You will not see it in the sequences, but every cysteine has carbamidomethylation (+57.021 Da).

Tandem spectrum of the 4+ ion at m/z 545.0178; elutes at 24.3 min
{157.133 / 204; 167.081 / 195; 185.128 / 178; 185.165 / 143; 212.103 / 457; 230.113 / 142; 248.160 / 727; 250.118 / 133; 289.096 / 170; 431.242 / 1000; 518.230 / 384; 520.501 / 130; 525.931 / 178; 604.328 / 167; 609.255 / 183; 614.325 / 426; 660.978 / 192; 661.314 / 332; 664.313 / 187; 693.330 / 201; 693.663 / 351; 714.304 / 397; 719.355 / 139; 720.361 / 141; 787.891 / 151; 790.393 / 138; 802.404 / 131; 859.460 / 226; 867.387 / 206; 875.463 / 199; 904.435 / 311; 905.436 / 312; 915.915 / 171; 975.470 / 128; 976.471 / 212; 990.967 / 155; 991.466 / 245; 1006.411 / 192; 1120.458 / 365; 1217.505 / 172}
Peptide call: VPNYEPRETDDTRQVETK (fairly high)
Theoretical neutral mass: 2176.0396 Da | Cleavages seen: 7 of 17 | From protein: Periplakin (PPL, A0A671V0I1) | Organism: Sparus aurata | Observed mass: 2176.042 Da
Annotated peaks:
mz,ion
248.160,y2
604.328,y5
431.242,y7^2+
661.314,y11^2+
787.891,y13^2+
990.967,y16^2+
660.978,y16^3+
693.330,y17^3+
714.304,internal PRETDD
693.663,y17^3+ 13C
991.466,y16^2+ 13C

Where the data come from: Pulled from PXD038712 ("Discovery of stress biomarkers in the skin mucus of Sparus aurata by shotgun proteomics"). Sample organism: Sparus aurata. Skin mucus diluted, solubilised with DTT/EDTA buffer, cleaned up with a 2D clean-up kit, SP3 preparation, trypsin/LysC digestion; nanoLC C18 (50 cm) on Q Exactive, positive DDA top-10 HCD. The sample: material: skin mucus; treatment: hypoxia. Proteolysis was carried out with trypsin. Run on Q Exactive.